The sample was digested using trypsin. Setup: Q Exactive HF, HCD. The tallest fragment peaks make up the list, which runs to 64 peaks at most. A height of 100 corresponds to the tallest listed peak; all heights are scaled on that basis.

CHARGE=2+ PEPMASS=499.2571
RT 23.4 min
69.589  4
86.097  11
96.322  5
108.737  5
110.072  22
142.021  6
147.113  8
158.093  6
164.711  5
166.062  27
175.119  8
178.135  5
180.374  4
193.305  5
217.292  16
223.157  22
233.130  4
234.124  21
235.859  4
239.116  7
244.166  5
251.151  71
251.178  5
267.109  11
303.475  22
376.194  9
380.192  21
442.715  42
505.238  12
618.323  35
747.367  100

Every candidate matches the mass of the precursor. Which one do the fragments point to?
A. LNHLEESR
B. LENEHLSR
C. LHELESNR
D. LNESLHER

The answer is C. Matches (b and y ions) = 2 for A, 2 for B, 8 for C and 2 for D.

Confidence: 99%
Marked peaks: 747.367 -> y6 | 251.151 -> b2 | 442.715 -> y7^2+ | 618.323 -> y5 | 110.072 -> imm(H) | 223.157 -> a2 | 380.192 -> b3 | 505.238 -> y4 | 86.097 -> imm(L/I) | 267.109 -> int(HE) | 376.194 -> y3 | 175.119 -> y1 | 239.116 -> int(HE-CO) | 158.093 -> y1-NH3